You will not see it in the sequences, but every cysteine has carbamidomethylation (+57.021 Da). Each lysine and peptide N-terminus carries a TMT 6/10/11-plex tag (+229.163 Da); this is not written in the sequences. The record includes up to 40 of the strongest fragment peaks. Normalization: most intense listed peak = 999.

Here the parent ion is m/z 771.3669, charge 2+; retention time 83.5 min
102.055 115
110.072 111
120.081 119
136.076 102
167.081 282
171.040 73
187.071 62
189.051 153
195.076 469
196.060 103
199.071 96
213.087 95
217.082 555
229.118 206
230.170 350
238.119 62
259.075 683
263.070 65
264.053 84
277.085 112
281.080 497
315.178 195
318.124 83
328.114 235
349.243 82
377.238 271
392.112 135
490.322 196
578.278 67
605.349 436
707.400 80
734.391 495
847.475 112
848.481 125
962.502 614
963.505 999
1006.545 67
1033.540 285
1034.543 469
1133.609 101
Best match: FLDELDAVEM(+15.99)D
Estimated confidence: 99%
Molecular formula: C64[13C]4H105N12[15N]O25S
Error: +1.5 ppm
Explained intensity: 46%
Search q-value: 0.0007
Protein: DNA-directed RNA polymerases I and III subunit RPAC1 (Polr1c, P52432)
Protein positions: 336-346
Protein's organism: Mus musculus
Precursor neutral mass: 1540.719 Da
Fragment ions: y2 = 281.080, b1 = 377.238, b2 = 490.322, b3 = 605.349, b4 = 734.391, b5 = 847.475, b6 = 962.502, b7 = 1033.540, y2-CH4SO = 217.082, y2-H2O = 263.070, y3-H2O = 392.112, a1 = 349.243, Imm-E = 102.055, Imm-F = 120.081, tag ion = 230.170

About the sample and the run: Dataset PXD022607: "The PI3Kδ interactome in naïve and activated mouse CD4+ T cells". Taxon: Mus musculus. Proteolytic enzyme: trypsin. Acquired on Q Exactive Plus with HCD.